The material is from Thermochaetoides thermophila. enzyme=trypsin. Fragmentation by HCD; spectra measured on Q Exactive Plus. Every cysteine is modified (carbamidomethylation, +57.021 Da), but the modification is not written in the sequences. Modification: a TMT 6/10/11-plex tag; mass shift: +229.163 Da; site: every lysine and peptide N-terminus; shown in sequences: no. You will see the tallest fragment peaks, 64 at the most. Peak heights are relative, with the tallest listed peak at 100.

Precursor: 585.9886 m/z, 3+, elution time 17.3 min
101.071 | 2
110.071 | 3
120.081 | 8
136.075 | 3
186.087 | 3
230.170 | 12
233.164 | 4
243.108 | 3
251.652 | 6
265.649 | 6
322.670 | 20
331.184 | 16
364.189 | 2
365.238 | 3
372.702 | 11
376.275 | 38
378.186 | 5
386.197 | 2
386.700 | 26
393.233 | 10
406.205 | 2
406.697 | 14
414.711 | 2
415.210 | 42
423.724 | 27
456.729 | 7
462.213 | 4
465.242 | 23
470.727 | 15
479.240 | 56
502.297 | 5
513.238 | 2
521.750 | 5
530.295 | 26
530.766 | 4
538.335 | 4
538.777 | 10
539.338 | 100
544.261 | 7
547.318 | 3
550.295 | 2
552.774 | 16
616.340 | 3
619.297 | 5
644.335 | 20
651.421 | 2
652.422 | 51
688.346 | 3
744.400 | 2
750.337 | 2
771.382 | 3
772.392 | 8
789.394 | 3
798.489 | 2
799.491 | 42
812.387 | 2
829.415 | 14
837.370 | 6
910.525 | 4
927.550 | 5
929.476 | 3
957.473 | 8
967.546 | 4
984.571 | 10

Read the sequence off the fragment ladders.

The neutral mass calculated from the precursor m/z 585.9886 and charge 3+ is 1754.944 Da.

The y ions, taken from the C-terminus, build up from water plus a proton (19.018):
y1 376.275: +357.257 = K(+229.16)
y2 539.338: +163.063 = Y
y3 652.422: +113.084 = L/I
y4 799.491: +147.069 = F
y5 927.550: +128.059 = Q
y6 984.571: +57.021 = G
From the final y ion to the whole peptide (MH+): 771.38 = an unassigned stretch

From the N-terminus, the b series, with one proton (1.007) as its origin:
b1 393.233: +392.226 = Y with the terminal +229.16
b2 530.295: +137.062 = H
b3 644.335: +114.040 = N
b4 772.392: +128.057 = Q
b5 829.415: +57.023 = G
b6 957.473: +128.058 = Q

The peptide comes out as YHNQGQFLYK, calculated mass 1754.951 Da. The masses do not tell L from I, so that choice is not read from the ladders.

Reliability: 0.99
Assignments: 101.071 imm Q | 110.071 imm H | 120.081 imm F | 136.075 imm Y | 186.087 internal-QG | 230.170 tag ion | 243.108 internal-NQ | 265.649 b2++ | 322.670 b3++ | 365.238 a1 | 376.275 y1 | 378.186 b4-NH3++ | 386.700 b4++ | 393.233 b1 | 406.205 b5-H2O++ | 406.697 b5-NH3++ | 415.210 b5++ | 470.727 b6-NH3++ | 479.240 b6++ | 502.297 a2 | 530.295 b2 | 539.338 y2 | 544.261 b7-NH3++ | 552.774 b7++ | 616.340 a3 | 644.335 b3 | 652.422 y3 | 744.400 a4 | 772.392 b4 | 799.491 y4 | 812.387 b5-NH3 | 829.415 b5 | 910.525 y5-NH3 | 927.550 y5 | 929.476 a6 | 957.473 b6 | 967.546 y6-NH3 | 984.571 y6